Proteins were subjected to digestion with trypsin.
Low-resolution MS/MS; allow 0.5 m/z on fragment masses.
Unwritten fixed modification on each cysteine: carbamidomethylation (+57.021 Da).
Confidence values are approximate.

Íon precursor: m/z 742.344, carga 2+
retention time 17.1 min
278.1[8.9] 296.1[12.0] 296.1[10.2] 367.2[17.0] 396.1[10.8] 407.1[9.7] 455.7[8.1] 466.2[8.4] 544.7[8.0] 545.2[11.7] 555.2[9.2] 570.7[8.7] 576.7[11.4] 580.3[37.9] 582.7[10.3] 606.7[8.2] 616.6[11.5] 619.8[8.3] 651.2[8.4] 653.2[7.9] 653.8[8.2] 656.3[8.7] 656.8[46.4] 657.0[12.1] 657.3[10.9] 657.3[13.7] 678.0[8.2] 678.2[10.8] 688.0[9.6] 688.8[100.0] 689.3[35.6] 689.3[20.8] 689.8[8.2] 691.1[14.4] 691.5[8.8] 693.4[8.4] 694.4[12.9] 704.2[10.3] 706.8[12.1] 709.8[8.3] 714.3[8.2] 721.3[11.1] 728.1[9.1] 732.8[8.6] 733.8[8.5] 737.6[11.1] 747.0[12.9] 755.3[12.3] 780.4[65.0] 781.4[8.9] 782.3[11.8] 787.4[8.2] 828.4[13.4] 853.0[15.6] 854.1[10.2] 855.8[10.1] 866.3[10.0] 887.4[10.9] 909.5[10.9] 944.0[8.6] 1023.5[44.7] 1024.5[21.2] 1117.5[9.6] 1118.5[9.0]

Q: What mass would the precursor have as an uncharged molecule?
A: Mass (neutral) 1482.673 Da, computed as (m/z − 1.00728) × 2.

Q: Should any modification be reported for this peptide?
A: None to report.

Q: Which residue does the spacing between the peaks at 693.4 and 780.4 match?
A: The gap amounts to 87.0; the matching residue is serine (S) at residue mass 87.0.

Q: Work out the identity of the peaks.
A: 367.2 -> y3 | 466.2 -> y4 | 576.7 -> y10²⁺ | 580.3 -> y5 | 678.0 -> y12²⁺ | 693.4 -> y6 | 704.2 -> b6 | 780.4 -> y7 | 781.4 -> y7+i | 887.4 -> b8-NH3 | 909.5 -> y8 | 1023.5 -> y9 | 1024.5 -> y9+i | 1117.5 -> b10

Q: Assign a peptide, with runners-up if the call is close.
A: {"ETTENESINVGYK": "99%"}